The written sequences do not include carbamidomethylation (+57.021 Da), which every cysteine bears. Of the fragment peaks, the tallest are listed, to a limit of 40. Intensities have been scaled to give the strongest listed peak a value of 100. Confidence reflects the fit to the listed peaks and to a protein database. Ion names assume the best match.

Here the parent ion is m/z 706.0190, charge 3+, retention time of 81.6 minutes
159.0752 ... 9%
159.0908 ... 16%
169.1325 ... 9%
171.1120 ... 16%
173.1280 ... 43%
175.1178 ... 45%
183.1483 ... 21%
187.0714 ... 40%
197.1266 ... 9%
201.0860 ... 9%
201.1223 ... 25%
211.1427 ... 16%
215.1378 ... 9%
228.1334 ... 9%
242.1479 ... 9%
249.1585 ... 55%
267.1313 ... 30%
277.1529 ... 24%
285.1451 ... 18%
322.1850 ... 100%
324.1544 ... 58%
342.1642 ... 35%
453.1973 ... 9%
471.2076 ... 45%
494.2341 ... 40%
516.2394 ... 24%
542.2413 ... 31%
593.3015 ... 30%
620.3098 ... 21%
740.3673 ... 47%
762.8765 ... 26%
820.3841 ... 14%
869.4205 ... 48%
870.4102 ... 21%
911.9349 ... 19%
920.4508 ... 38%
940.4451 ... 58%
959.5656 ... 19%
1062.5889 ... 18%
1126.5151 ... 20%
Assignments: -
Interpretation: no peptide assigned
Measured neutral mass: 2115.035 Da

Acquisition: Source organism: Phaeodactylum tricornutum. Recorded for this sample: material: cells. The peptides come from proteins digested with trypsin. The data come from Q Exactive Plus.